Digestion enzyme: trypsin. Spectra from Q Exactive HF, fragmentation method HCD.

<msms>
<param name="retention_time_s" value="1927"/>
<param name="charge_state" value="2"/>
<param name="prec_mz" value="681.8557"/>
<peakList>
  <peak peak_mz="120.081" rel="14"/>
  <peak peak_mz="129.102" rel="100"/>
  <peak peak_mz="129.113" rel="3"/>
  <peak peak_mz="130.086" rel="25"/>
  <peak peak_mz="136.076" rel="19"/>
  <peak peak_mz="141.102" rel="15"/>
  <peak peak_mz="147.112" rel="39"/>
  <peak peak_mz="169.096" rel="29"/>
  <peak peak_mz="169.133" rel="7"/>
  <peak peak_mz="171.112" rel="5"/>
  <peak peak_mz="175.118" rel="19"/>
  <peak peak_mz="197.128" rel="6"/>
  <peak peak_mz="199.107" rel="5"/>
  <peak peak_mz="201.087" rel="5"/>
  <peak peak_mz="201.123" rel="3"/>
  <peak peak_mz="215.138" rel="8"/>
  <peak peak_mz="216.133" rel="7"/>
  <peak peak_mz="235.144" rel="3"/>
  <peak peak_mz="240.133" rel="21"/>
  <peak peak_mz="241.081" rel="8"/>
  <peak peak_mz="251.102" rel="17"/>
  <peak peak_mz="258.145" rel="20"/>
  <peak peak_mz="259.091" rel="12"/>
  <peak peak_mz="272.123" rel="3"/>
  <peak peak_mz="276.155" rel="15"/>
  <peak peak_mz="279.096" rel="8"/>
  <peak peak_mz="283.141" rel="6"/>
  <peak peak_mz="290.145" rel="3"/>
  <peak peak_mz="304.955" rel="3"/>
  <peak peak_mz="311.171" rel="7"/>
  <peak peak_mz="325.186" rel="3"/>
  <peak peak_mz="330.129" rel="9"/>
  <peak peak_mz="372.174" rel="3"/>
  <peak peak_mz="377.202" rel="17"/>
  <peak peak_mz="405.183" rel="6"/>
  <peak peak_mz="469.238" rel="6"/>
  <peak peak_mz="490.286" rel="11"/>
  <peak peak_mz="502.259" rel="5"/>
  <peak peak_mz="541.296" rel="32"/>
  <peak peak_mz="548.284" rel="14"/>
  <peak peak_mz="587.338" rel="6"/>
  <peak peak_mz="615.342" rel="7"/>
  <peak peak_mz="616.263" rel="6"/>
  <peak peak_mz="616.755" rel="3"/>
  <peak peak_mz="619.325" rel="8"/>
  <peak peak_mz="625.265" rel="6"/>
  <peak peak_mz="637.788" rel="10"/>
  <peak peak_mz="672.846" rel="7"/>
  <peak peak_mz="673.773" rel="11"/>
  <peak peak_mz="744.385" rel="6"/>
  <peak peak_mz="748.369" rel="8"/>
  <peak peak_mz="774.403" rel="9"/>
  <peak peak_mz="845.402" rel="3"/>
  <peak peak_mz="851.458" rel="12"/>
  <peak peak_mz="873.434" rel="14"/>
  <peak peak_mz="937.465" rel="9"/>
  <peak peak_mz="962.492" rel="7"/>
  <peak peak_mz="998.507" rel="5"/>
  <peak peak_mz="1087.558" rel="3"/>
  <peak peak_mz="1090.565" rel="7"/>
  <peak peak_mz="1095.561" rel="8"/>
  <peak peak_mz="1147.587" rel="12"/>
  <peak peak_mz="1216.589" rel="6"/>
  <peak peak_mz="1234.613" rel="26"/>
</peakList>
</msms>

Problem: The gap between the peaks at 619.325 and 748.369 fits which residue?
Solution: The step is 129.044; glutamate (E) has residue mass 129.043 and matches it.

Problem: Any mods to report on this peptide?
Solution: No, none to report.

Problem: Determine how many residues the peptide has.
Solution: Peptide length = 13 residues.

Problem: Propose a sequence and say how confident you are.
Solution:
- KSGGATIEELTEK, 99%

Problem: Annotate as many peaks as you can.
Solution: 129.10 [y1-18], 130.09 [y1-17], 147.11 [y1], 199.11 [b2-17], 216.13 [b2], 258.15 [y2-18], 276.16 [y2], 372.17 [int(IEE)], 377.20 [y3], 490.29 [y4], 502.26 [b6], 615.34 [b7], 619.33 [y5], 672.85 [precursor-18^2], 744.39 [b8], 748.37 [y6], 873.43 [b9], 962.49 [y8], 1087.56 [b11], 1090.57 [y10], 1147.59 [y11], 1216.59 [b12], 1234.61 [y12]

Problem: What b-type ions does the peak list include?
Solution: b2, b6, b7, b8, b9, b11 and b12.

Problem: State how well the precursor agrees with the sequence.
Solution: Compared with the calculated m/z (681.8592), the error amounts to -5.1 ppm.

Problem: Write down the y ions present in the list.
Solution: y1, y2, y3, y4, y5, y6, y8, y10, y11 and y12.

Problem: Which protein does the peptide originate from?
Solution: Protein SON (Son, Q9QX47), residues 2114 to 2126.